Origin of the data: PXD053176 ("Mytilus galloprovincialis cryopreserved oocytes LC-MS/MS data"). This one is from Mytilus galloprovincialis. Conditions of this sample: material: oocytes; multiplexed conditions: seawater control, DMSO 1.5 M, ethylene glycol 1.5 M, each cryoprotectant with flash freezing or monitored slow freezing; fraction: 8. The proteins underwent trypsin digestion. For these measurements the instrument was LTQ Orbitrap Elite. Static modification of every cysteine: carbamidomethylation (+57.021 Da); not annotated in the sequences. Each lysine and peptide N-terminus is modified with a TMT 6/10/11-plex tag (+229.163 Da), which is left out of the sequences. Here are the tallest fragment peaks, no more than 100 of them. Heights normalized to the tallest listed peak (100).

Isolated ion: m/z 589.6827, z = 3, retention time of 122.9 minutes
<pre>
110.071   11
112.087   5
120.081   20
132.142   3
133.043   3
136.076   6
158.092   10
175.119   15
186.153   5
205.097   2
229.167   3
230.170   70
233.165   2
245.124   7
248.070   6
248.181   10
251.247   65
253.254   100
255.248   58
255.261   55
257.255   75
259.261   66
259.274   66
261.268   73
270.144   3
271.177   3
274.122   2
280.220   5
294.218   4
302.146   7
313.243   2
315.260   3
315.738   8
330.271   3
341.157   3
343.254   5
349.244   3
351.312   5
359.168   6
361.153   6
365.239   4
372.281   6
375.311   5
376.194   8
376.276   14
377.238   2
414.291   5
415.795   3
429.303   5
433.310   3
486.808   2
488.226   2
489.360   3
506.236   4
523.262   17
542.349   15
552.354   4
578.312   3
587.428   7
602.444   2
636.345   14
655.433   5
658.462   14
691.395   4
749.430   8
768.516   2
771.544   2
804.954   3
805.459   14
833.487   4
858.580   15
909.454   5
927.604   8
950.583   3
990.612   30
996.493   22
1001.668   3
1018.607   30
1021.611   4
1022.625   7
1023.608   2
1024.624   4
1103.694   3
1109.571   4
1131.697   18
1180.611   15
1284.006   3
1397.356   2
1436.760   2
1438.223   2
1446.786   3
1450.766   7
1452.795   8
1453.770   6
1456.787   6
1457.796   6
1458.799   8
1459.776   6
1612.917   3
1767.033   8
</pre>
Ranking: {"KAISCLLFGGSR": "secure"}
Elemental formula: C73[13C]8H137N19[15N]2O20S | Calculated monoisotopic mass: 1766.0279 Da | Intensity explained: 31% | Neutral mass: 1766.026 Da
Explained peaks: 175.119 -> y1+ | 376.194 -> y4+ | 523.262 -> y5+ | 636.345 -> y6+ | 749.430 -> y7+ | 909.454 -> y8+ | 996.493 -> y9+ | 1109.571 -> y10+ | 1180.611 -> y11+ | 587.428 -> b1+ | 294.218 -> b1++ | 658.462 -> b2+ | 771.544 -> b3+ | 858.580 -> b4+ | 1018.607 -> b5+ | 1131.697 -> b6+ | 158.092 -> y1-NH3+ | 245.124 -> y2-NH3+ | 302.146 -> y3-NH3+ | 359.168 -> y4-NH3+ | 506.236 -> y5-NH3+ | 990.612 -> a5+ | 1103.694 -> a6+ | 1767.033 -> parent+ | 361.153 -> internal-ISC | 112.087 -> Imm-R-NH3 | 120.081 -> Imm-F | 133.043 -> Imm-C(cam) | 230.170 -> cleaved tag